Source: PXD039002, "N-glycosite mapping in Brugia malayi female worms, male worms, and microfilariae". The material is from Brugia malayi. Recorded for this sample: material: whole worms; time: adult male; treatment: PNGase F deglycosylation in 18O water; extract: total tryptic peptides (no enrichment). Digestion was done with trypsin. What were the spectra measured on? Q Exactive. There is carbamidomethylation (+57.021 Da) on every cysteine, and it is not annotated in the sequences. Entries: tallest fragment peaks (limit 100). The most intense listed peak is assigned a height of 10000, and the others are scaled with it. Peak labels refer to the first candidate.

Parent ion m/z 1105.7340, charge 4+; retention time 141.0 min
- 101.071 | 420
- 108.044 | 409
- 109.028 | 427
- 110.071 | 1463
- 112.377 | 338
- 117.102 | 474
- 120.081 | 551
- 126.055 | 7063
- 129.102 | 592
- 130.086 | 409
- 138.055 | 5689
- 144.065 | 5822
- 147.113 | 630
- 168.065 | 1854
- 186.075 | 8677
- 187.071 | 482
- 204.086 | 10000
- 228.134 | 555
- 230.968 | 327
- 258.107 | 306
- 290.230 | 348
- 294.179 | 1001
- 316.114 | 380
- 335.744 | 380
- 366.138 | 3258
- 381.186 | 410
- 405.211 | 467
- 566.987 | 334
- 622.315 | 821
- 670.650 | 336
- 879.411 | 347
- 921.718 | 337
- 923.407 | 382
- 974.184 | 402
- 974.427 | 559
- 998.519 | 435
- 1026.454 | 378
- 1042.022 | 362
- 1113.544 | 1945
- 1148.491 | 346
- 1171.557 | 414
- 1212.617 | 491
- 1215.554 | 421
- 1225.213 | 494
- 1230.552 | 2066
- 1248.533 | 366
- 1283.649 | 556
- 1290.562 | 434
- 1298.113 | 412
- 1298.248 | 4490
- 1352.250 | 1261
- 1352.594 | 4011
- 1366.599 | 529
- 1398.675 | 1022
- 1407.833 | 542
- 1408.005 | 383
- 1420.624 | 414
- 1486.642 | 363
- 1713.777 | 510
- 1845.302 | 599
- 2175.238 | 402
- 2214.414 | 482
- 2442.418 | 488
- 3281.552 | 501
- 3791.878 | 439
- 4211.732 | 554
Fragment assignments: -
Sequence: unidentified
Observed mass: 4418.907 Da